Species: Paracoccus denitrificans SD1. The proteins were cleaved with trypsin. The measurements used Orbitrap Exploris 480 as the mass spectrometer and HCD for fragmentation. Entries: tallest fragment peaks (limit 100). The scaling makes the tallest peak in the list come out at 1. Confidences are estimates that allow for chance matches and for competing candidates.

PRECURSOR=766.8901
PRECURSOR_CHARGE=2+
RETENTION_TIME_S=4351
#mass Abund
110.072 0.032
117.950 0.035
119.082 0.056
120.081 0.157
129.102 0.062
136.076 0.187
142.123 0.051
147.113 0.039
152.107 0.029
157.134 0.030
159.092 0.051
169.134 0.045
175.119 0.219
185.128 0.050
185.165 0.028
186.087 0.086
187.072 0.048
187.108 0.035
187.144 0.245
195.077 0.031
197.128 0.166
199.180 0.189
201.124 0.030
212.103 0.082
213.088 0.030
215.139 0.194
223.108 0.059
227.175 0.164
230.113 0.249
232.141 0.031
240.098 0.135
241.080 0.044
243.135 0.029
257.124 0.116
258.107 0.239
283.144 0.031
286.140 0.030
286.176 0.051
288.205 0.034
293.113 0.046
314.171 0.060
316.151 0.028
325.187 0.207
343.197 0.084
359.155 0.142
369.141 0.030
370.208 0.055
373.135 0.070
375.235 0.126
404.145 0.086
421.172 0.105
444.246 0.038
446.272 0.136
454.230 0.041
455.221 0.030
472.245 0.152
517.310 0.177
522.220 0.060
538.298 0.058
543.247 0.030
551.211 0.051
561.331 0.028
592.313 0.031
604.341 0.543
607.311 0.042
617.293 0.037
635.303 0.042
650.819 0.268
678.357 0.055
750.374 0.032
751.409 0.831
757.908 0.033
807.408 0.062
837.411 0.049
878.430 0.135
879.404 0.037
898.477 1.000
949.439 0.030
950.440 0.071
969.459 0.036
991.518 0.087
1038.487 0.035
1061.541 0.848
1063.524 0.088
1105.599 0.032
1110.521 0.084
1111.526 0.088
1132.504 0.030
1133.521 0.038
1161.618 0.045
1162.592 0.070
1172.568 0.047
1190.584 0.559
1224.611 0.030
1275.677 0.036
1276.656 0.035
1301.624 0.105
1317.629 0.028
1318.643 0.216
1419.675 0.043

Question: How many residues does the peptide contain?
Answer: A total of 13 residues.

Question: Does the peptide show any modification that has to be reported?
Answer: No reportable modification.

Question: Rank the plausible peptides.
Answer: LTQEYFFSAASIR
Certainty: very high, 99%
Also possible: none

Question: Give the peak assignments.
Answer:
ion	m/z
immonium F	120.081
immonium Y	136.076
y1	175.119
a2	187.144
b2-H2O	197.128
internal SI	201.124
internal TQ-H2O	212.103
b2	215.139
internal TQ	230.113
y2	288.205
internal EY	293.113
b3-H2O	325.187
b3	343.197
internal TQE	359.155
y3	375.235
internal QEY	421.172
a4	444.246
y4	446.272
b4-H2O	454.230
b4	472.245
y5	517.310
internal TQEY	522.220
y6	604.341
a5	607.311
b5-H2O	617.293
b5	635.303
y11-H2O++	650.819
y7	751.409
y8	898.477
y9	1061.541
y10-H2O	1172.568
y10	1190.584
y11-NH3	1301.624
y11	1318.643
Looks chimeric with: DAADVAIAEGFAVER, 2+, precursor 767.38. Ions: b2 187.072, b3 258.107, b4 373.135, y6 678.357, y9 991.518, y12 1276.656